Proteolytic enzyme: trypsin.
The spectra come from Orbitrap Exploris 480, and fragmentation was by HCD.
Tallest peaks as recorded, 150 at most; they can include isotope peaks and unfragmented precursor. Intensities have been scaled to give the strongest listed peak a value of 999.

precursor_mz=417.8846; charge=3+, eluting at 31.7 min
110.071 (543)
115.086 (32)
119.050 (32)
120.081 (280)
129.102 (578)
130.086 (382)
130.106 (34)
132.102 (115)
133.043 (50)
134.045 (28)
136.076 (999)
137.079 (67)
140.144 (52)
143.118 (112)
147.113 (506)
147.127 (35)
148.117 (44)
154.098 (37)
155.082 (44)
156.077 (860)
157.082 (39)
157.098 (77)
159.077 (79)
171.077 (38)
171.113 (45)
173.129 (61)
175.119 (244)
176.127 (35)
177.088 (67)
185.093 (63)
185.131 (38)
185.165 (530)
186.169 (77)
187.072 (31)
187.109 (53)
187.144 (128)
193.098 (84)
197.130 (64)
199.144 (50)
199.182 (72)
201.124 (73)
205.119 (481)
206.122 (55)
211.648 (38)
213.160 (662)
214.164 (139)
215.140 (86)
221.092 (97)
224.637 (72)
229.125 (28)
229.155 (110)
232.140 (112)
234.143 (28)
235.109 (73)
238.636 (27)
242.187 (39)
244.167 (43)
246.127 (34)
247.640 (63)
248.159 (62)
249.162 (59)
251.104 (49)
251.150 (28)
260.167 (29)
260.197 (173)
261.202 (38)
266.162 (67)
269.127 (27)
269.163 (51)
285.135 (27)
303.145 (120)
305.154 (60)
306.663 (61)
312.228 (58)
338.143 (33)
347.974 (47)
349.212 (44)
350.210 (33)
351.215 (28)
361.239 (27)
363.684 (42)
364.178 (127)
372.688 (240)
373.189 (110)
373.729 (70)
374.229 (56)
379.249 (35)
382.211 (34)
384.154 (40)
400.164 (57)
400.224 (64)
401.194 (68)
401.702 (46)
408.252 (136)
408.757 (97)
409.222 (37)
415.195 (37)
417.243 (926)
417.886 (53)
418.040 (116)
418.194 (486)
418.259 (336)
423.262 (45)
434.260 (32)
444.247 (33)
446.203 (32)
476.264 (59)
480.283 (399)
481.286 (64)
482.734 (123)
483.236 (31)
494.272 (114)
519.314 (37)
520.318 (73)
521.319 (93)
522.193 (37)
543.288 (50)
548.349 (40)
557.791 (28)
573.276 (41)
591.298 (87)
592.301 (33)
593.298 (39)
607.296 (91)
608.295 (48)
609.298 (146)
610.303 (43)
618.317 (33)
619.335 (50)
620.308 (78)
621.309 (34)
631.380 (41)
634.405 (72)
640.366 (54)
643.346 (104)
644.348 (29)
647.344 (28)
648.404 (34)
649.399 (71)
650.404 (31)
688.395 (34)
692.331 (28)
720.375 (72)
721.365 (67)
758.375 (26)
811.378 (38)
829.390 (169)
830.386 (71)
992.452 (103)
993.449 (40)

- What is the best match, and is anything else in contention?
  HKLDDYGYIK
P(correct): 99%
Could also be: nothing close

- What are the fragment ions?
  110.07 H immonium; 129.10 y1-H2O; 130.09 y1-NH3; 130.11 y1-H2O 13C; 136.08 Y immonium; 137.08 Y immonium 13C; 147.11 y1; 148.12 y1 13C; 238.64 b4-H2O++; 242.19 y2-H2O; 247.64 b4++; 260.20 y2; 261.20 y2 13C; 266.16 b2; 305.15 b5++; 361.24 b3-H2O; 379.25 b3; 384.15 int YGY; 415.20 b7++; 417.89 prec+++; 423.26 y3; 476.26 b4-H2O; 480.28 y4; 481.29 y4 13C; 494.27 b4; 557.79 y9++; 591.30 b5-H2O; 592.30 b5-H2O 13C; 609.30 b5; 610.30 b5 13C; 643.35 y5; 644.35 y5 13C; 758.38 y6; 811.38 b7-H2O; 829.39 b7; 830.39 b7 13C; 992.45 b8; 993.45 b8 13C

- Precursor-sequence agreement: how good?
  Calc. m/z 417.8838, error +1.9 ppm.

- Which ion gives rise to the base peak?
  The peak at m/z 136.076 is assigned to Y immonium, which represents the immonium ion of tyrosine.

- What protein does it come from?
  Protein arginine N-methyltransferase 3 (prmt3, Q566T5), residues 71 to 80.